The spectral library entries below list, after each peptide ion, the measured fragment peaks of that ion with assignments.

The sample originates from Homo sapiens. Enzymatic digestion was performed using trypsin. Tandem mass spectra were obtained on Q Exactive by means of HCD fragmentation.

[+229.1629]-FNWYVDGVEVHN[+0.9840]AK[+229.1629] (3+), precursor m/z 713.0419
120.0810 0.10 = F immonium
136.0757 0.31 = Y immonium
157.0972 0.06 = int. GV
159.0915 0.08 = W immonium
166.0611 0.05
173.0559 0.02 = int. DG
173.1497 0.04
175.1190 0.06
176.1595 0.03
181.1084 0.04
183.1128 0.02
183.1491 0.02
186.1531 0.03
188.1595 0.05
201.1234 0.05 = int. VE-28
209.1393 0.03 = int. VH-28
215.1027 0.03 = int. VD
220.1082 0.05
226.1185 0.02
227.1023 0.02
229.1186 0.05 = int. VE
230.1701 0.66 = whole tag
237.1344 0.09 = int. VH
244.1291 0.03
248.1066 0.02
248.1807 0.30
253.0931 0.19 = int. HN[+0.9840]
272.1238 0.10 = int. VDG
273.1345 0.04 = int. NW-28
286.1397 0.03 = int. GVE
301.1294 0.04 = int. NW
306.1199 0.02
307.6890 0.02
315.2601 0.03
324.1305 0.02 = int. HN[+0.9840]A
325.1863 0.04
339.1833 0.03
341.1975 0.02
343.2548 0.04
349.2430 0.07 = a1
349.7021 0.02
350.2029 0.49 = y4^2+
352.1615 0.04 = int. VHN[+0.9840]
376.2756 0.38 = y1
377.2383 0.14 = b1
386.2964 0.07
398.2043 0.03
399.7376 0.04 = y5^2+
401.1673 0.03 = int. DGVE
406.7184 0.10
420.7150 0.05
446.3103 0.04
447.3128 1.00 = y2
455.2527 0.04 = y6-18^2+
457.2983 0.02
463.1935 0.03
463.2848 0.04 = a2
464.1924 0.04 = int. NWY
470.2519 0.04
481.2057 0.02 = int. EVHN[+0.9840]
491.2816 0.37 = b2
527.3035 0.02
541.3098 0.02
542.2717 0.03
544.3292 0.03 = y3-18
544.3662 0.05
548.3026 0.03
556.2735 0.02
561.3369 0.05
562.3400 0.92 = y3
572.3231 0.03
637.2904 0.02
649.3661 0.27 = a3
676.3607 0.03
677.3610 0.63 = b3
681.3879 0.02 = y4-18
698.3994 0.03
699.3987 0.45 = y4
711.3633 0.04
793.3737 0.02
798.4669 0.14 = y5
812.4301 0.13 = a4
839.4278 0.03
840.4240 0.59 = b4
909.5009 0.03 = y6-18
911.4959 0.03 = a5
927.5097 0.08 = y6
939.4921 0.22 = b5
956.5189 0.03
1054.5194 0.38 = b6
1083.5978 0.03 = y8
1110.5396 0.03
1111.5409 0.51 = b7
1182.6140 0.09 = a8
1198.6252 0.03 = y9
1210.6112 0.18 = b8
1297.6914 0.02 = y10
1311.6594 0.04 = a9
1339.6511 0.22 = b9
1438.7096 0.04 = b10
Est. probability: 99%

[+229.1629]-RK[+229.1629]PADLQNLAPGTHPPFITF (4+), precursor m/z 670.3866
120.0812 0.48 = F immonium
136.0760 0.05
166.0865 0.32 = y1
175.1191 0.12
187.0719 0.04 = int. AD
195.1135 0.07 = int. PP
199.1085 0.06
217.1340 0.10 = int. PF-28
227.1030 0.11
230.1705 0.28 = whole tag
232.1409 0.04
235.1194 0.04 = int. HP
240.0983 0.05
245.0774 0.08
245.1290 0.10 = int. PF
248.1811 0.19
267.1342 0.21 = y2
294.1450 0.08
298.1401 0.04
301.2441 0.05
311.1722 0.08
314.1870 0.12
318.8926 0.05
329.2389 0.11
339.1671 0.10
342.1818 0.25 = int. PPF
342.8873 0.38 = b5^3+
343.2549 0.05
365.1935 0.07
376.2762 0.06
380.5831 0.04 = b6^3+
393.1891 0.13 = int. PGTH
413.9366 0.16
416.2613 0.07
423.2681 0.26 = b7^3+
427.2709 0.20
437.1677 0.12
451.9511 0.13
454.1932 0.11
455.2661 0.13 = int. PPFI
455.6085 0.05
460.9482 0.04
461.2826 0.65 = b8^3+
476.3083 0.13
483.9705 0.05
489.6450 0.07
490.2425 0.06 = int. PGTHP
498.9775 0.10 = b9^3+
505.3137 0.19 = b5-17^2+
513.3300 0.06
513.8276 0.68 = b5^2+
522.6569 0.04 = b10^3+
538.3037 0.14
556.3143 0.04 = int. PPFIT
570.3706 0.11 = b6^2+
575.3488 0.05
575.3798 0.06
602.3255 0.04
608.3708 0.04
620.4028 0.12
625.8866 0.05 = b7-17^2+
632.3994 0.09
634.3994 0.39 = b7^2+
659.3486 0.36
677.4235 0.16
682.9087 0.15 = b8-17^2+
690.9193 0.06
691.4205 1.00 = b8^2+
704.3950 0.07
705.3994 0.08
721.3936 0.41 = y6
733.9658 0.15
734.3630 0.09
747.9630 0.18 = b9^2+
758.4165 0.14
761.4396 0.08
762.4417 0.09
774.9681 0.05 = b10-17^2+
775.4218 0.10
776.4343 0.16
783.4816 0.30 = b10^2+
847.4481 0.05
860.5204 0.06 = b12^2+
887.4633 0.08
892.4913 0.04
897.0461 0.05
897.5469 0.06
902.0390 0.07 = b13-18^2+
904.4775 0.04
905.4778 0.07
911.0414 0.09 = b13^2+
966.0779 0.05
979.5696 0.05 = b14^2+
1002.4969 0.09
1003.5365 0.08
1005.5176 0.08
1006.5146 0.15
1026.6479 0.08 = b5
1113.5759 0.13 = y10
1565.9626 0.05 = b10
Est. probability: 99%

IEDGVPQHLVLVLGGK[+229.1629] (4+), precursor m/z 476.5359
157.1253 0.02
185.1648 0.03 = int. LV-28
188.6414 0.03 = y1^2+
192.6440 0.01
213.1597 0.04 = int. LV
215.1391 0.20 = a2
217.1524 0.08 = y2^2+
223.1545 0.01 = int. HL-28
226.1184 0.06 = int. PQ
227.0663 0.01
230.1700 0.15 = whole tag
242.1781 0.01
243.1337 0.13 = b2
243.1452 0.02
251.1501 0.07 = int. HL
272.1242 0.04 = int. DGV
284.0876 0.01 = int. EDG-18
294.1196 0.01
297.1809 0.01
302.0971 0.02 = int. EDG
332.2088 0.03
335.1819 0.03
337.1504 0.03
350.2177 0.02 = int. HLV
355.1608 0.03
358.1610 0.04 = b3
363.1774 0.13 = int. PQH
373.1711 0.02
375.2731 0.01
376.2755 0.35 = y1
383.1567 0.02
385.2064 0.01
401.1660 0.04 = int. EDGV
407.2033 0.10
415.1819 0.03 = b4
424.7158 0.02
433.2968 0.32 = y2
438.7137 0.02 = b8^2+
448.2666 0.04 = y15^4+
463.3018 0.01 = int. HLVL
486.2562 0.04 = a5
488.2580 0.01
489.3149 0.04
490.2817 0.02
490.3186 1.00 = y3
506.2728 0.01
514.2487 0.02 = b5
547.3356 0.05
575.3290 0.19 = int. PQHLV
603.4027 0.14 = y4
606.2964 0.01
607.3959 0.01
632.3503 0.03
634.2933 0.04
653.3463 0.02
660.4192 0.03
688.4139 0.12 = int. PQHLVL
719.3836 0.03
731.4202 0.04
747.3777 0.08
787.4830 0.01
818.4545 0.01
846.4436 0.07
848.4257 0.03 = a8
858.4072 0.02 = b8-18
876.4213 0.08 = b8
959.5305 0.05
975.4918 0.04
989.5042 0.07 = b9
1088.5731 0.09 = b10
1201.6625 0.03 = b11
Est. probability: 99%